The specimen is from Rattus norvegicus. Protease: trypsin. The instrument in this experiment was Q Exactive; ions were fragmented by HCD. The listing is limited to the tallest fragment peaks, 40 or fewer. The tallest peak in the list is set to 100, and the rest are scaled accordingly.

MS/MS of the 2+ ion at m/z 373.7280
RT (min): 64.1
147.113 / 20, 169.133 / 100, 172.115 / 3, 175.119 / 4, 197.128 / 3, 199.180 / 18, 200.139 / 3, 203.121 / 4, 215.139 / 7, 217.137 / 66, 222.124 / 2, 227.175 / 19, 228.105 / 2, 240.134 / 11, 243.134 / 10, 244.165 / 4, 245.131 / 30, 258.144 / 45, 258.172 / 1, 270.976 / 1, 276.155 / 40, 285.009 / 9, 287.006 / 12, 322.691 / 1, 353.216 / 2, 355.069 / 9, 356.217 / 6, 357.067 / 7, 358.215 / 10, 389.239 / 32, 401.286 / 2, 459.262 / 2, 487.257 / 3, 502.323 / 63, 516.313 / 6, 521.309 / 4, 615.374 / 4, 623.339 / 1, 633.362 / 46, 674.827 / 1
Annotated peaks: 199.180 [LL-CO internal]; 217.137 [a2]; 227.175 [LL internal]; 245.131 [b2]; 258.144 [y3-H2O]; 276.155 [y3]; 358.215 [b3]; 389.239 [y4]; 502.323 [y5]; 633.362 [y6]
Ranked matches:
#1 LMLLGSI | 90%
Calculated monoisotopic mass: 745.4408 Da | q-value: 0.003 | Measured neutral mass: 745.441 Da | Order taken from the database: G5-I7